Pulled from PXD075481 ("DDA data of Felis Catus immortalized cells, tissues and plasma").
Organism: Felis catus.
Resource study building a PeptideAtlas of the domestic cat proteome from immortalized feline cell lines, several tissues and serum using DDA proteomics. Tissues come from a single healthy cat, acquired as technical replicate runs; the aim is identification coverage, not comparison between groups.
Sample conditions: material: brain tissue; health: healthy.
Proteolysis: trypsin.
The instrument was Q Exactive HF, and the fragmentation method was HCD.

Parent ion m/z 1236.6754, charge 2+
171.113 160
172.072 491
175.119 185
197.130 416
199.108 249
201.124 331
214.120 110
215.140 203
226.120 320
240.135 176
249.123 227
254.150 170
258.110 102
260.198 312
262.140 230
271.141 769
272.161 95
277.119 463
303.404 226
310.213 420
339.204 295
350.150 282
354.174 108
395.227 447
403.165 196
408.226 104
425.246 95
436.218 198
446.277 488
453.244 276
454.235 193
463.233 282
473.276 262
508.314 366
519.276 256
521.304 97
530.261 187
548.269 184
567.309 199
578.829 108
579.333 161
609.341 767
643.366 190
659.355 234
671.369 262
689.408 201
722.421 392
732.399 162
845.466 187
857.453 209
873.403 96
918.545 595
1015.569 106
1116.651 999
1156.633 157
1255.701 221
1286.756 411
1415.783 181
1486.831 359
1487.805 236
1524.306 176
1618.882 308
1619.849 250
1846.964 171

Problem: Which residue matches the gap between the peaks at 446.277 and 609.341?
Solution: Spacing 163.064 -> tyrosine (Y), residue mass 163.063.

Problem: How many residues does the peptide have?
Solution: The peptide is 22 residues long.

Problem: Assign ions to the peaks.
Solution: y(2) at 260.198; y(3) at 446.277; y(4) at 609.341; y(5) at 722.421; y(7) at 918.545; y(9) at 1116.651; y(11) at 1286.756; y(12) at 1415.783; y(13) at 1486.831; b(2) at 172.072; b(3) at 271.141; b(5)-18 at 453.244; b(5)-17 at 454.235; b(6)-17 at 567.309; b(18)-17 at 1846.964; int. AEG at 258.110; int. PVI at 310.213; int. PTPV at 395.227; int. LEC[Carbamidomethyl] at 403.165; int. IYW at 463.233; int. PVIY at 473.276; int. PTPVI at 508.314; int. PVIYW at 659.355

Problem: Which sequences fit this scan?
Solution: GNVLSLEC[Carbamidomethyl]IAEGLPTPVIYWIK
P(correct): 99%

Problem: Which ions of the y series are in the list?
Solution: y2, y3, y4, y5, y7, y9, y11, y12 and y13.